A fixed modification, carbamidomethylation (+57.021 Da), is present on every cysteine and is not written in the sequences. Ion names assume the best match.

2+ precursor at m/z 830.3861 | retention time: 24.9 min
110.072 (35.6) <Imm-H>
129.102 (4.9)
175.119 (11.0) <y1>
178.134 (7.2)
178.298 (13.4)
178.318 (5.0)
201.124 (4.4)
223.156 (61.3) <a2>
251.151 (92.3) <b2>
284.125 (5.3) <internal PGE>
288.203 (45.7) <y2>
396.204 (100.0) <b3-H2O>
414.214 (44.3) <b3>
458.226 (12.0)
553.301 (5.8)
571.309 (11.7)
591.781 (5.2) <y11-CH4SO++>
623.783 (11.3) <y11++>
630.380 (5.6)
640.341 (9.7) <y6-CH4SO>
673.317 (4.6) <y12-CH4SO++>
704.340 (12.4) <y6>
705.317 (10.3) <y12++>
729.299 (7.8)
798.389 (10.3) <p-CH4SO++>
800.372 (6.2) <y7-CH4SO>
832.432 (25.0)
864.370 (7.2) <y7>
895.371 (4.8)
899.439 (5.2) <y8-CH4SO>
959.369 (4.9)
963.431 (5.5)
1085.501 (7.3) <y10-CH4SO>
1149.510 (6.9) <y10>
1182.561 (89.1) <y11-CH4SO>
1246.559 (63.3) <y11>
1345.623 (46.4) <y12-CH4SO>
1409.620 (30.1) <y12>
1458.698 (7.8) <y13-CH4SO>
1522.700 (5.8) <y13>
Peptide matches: {"HLYPGEVCPGM[Oxidation]DIR": "fairly confident, 90%", "HLYPGEVCP[Oxidation]GMDIR": "doubtful, 10%"}
Modified residues: oxidation on M11; Molecular formula: C71H110N20O22S2; Calculated mass: 1658.7545 Da; Precursor error: +1.9 ppm; Share of listed intensity explained: 86%; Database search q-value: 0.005; From protein: Insulin receptor (INSR, P06213); Position in protein: 28-41; Taxon: Homo sapiens; Residues the ladder does not order: G5-V7, P9-D12

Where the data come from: The sample comes from Homo sapiens. Conditions of this sample: strain: HepG2; material: cells; genotype: ectopic expression of FLAG-tagged insulin receptor; extract: anti-FLAG immunoprecipitation of insulin receptor, on-bead trypsin digest. The peptides result from digestion with trypsin. Spectra from Orbitrap Fusion Lumos, fragmentation method HCD.